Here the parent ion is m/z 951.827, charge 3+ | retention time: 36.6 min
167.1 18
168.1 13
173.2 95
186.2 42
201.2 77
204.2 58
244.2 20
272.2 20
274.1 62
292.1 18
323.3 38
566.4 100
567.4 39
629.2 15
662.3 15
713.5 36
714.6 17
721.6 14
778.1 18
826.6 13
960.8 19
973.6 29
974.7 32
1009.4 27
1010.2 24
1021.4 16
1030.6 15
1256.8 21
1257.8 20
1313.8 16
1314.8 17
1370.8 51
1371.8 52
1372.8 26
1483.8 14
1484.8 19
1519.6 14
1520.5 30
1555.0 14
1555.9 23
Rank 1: TC(+58.01)SKPTC(+58.01)PPPELLGGPSVFIFPPKPK (near certain)
PTMs: carboxymethylation on C2 and carboxymethylation on C7; Chemical formula: C132H205N29O37S2; Calculated monoisotopic mass: 2852.4493 Da; Share of listed intensity explained: 42%; Cleavages seen: 10 of 25; Measured neutral mass: 2852.459 Da; Cleavage: one end was not made by the enzyme; Residues the ladder does not order: T1-C7, P9-L13, P16-V18, P22-K24, P25-K26
Fragment ions: 244.2 = y2 | 566.4 = y5 | 713.5 = y6 | 826.6 = y7 | 973.6 = y8 | 1256.8 = y11 | 1313.8 = y12 | 1370.8 = y13 | 960.8 = y18(2+) | 1009.4 = y19(2+) | 629.2 = y11(2+) or b11(2+) | 1483.8 = b13 or y14 | 567.4 = y5 M+1 | 714.6 = y6 M+1 | 1257.8 = y11 M+1 | 1314.8 = y12 M+1 | 1371.8 = y13 M+1

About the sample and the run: The sample was digested using trypsin. The mass spectrometer used was Orbitrap Fusion Lumos, with HCD as the fragmentation method. Low-resolution MS/MS; allow 0.5 m/z on fragment masses.